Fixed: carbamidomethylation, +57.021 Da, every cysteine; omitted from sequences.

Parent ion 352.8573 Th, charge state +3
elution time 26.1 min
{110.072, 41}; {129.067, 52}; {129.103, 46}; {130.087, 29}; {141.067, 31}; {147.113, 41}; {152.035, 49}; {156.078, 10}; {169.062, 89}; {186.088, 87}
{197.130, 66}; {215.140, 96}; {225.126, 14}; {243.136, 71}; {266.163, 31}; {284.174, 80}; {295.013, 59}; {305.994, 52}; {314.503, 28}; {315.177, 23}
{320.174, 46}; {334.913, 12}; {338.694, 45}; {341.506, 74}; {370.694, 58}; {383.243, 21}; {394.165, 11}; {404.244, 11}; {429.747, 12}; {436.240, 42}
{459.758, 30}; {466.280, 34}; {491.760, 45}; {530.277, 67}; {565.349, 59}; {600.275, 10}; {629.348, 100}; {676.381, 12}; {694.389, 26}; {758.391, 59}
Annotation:
y(1) +K 147.113
y(2) +H 284.174
y(3) +V 383.243
y(4) +M[Oxidation] 530.277
y(5) +V 629.348
y(5)++ 315.177
y(6) +E 758.391
y(7)++ +L 436.240
b(2) +GQ 186.088
y(1)-H2O 129.103
y(1)-NH3 130.087
y(2)-H2O 266.163
y(4)-CH4SO 466.280
y(5)-CH4SO 565.349
y(6)-CH4SO 694.389
y(6)-H2O++ 370.694
y(7)-CH4SO++ 404.244
y(8)-NH3++ 491.760
b(2)-NH3 169.062
LE-CO internal 215.140
LE-H2O internal 225.126
LE internal 243.136
immonium H 110.072
Candidates:
1. GQLEVM[Oxidation]VHK	confident, 99%
Mods: oxidation on M6
Molecular formula: C45H77N13O14S
Error: +6.3 ppm
Explained intensity: 66%
Taxon: Homo sapiens
Precursor neutral mass: 1055.550 Da
Order not fixed by the main ion series: G1-Q2

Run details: The biological source of the sample is Homo sapiens. The digest was prepared with trypsin. Spectra were acquired by HCD fragmentation.